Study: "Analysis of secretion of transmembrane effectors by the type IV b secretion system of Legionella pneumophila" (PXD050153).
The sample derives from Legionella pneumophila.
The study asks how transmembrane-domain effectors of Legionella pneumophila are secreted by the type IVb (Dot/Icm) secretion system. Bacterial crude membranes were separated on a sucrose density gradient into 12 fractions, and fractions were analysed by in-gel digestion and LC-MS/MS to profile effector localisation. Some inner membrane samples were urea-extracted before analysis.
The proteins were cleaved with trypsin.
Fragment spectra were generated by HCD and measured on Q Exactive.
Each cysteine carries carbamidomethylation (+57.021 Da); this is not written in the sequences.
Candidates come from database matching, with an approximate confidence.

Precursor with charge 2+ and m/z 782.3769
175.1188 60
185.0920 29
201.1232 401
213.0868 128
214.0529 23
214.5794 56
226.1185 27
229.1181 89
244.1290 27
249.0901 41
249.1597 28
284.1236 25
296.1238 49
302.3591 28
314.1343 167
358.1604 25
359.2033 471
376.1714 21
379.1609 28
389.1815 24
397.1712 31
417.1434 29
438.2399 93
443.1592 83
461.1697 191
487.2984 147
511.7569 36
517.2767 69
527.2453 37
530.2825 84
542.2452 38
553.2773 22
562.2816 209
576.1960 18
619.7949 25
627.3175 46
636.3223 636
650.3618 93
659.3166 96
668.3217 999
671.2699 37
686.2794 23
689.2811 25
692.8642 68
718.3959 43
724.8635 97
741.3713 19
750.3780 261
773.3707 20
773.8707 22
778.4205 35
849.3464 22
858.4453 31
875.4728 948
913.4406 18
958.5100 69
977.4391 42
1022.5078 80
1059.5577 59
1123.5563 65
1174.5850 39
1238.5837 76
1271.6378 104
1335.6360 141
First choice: DLPDTM[+15.9949]PQYKPSR (confidence 99%)
PTMs: oxidation on M6; Calculated monoisotopic mass: 1562.7399 Da; Precursor error: -0.4 ppm; Matched intensity: 91%; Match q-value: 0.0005; Organism: Legionella pneumophila; Observed mass: 1562.739 Da; Order not shown by the fragments: P11-S12
Peaks accounted for: 175.1188 y1 | 359.2033 y3 | 487.2984 y4 | 650.3618 y5 | 778.4205 y6 | 875.4728 y7 | 438.2399 y7++ | 1022.5078 y8 | 511.7569 y8++ | 1123.5563 y9 | 562.2816 y9++ | 1238.5837 y10 | 619.7949 y10++ | 1335.6360 y11 | 668.3217 y11++ | 724.8635 y12++ | 229.1181 b2 | 542.2452 b5 | 689.2811 b6 | 858.4453 y7-NH3 | 958.5100 y8-CH4SO | 1059.5577 y9-CH4SO | 530.2825 y9-CH4SO++ | 553.2773 y9-H2O++ | 1174.5850 y10-CH4SO | 1271.6378 y11-CH4SO | 636.3223 y11-CH4SO++ | 659.3166 y11-H2O++ | 692.8642 y12-CH4SO++ | 671.2699 b6-H2O | 201.1232 a2 | 750.3780 precursor-CH4SO++ | 773.3707 precursor-H2O++ | 773.8707 precursor-NH3++ | 185.0920 int(PS) | 213.0868 int(PD) | 226.1185 int(PQ) | 249.0901 int(TM[+15.9949]) | 296.1238 int(PDT-H2O) | 314.1343 int(PDT) | 389.1815 int(PQY) | 461.1697 int(PDTM[+15.9949]) | 517.2767 int(PQYK) | 686.2794 int(PDTM[+15.9949]PQ)